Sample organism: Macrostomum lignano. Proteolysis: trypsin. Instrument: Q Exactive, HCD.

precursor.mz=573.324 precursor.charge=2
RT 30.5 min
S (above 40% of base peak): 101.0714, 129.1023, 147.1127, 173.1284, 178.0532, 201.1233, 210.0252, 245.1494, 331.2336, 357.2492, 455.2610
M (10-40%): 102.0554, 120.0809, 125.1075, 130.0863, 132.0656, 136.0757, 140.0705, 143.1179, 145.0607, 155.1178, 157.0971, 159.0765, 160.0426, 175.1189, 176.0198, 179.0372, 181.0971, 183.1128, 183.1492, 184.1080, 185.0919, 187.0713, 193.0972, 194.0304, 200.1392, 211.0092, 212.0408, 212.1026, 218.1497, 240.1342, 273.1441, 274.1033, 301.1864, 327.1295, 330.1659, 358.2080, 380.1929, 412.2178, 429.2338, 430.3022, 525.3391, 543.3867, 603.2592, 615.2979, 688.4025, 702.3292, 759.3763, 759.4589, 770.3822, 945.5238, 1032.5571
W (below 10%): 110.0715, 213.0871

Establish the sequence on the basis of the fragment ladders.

Precursor m/z 573.324 at 2+ works out to 1144.633 Da neutral mass.

Here is the y series, read from the C-terminus and starting from water plus a proton (19.018):
y1 147.1127: +128.0949 = K
y2 218.1497: +71.0370 = A
y3 331.2336: +113.0839 = L/I
y4 430.3022: +99.0686 = V
y5 543.3867: +113.0845 = L/I
y7 759.4589: +216.0722 = a gap consistent with D + T, or E + S
y? 945.5238: +186.0649 = a gap consistent with W, or A + D, or E + G
y? 1032.5571: +87.0333 = S
From the last y ion up to MH+: 113.08 = L/I

Start at 1.007 (a proton) and follow the b series from the N-terminus:
b2 201.1233: +200.1160 = a gap consistent with L/I + S, or T + V
b? 603.2592: +402.1359 = a stretch of undetermined residues

These singly charged ions give only part of the sequence: LS[gap 186.0649][gap 216.0722]LVLAK. Leu and Ile weigh the same, so both are written L.

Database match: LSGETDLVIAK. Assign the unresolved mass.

186.0649 = GE (calculated 186.064)
216.0722 = TD (calculated 216.075)
Calculated mass 1144.634 Da; observed 1144.633 Da.

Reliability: very high, 99%
Peak labels: 173.1284 -> a2, 129.1023 -> y1-H2O, 201.1233 -> b2, 147.1127 -> y1, 331.2336 -> y3, 1032.5571 -> y10, 218.1497 -> y2, 945.5238 -> y9, 759.4589 -> y7, 130.0863 -> y1-NH3, 240.1342 -> b3-H2O, 330.1659 -> int TDL, 183.1128 -> b2-H2O, 102.0554 -> E immonium, 200.1392 -> y2-H2O, 430.3022 -> y4, 274.1033 -> int SGE, 429.2338 -> int TDLV, 543.3867 -> y5, 603.2592 -> b6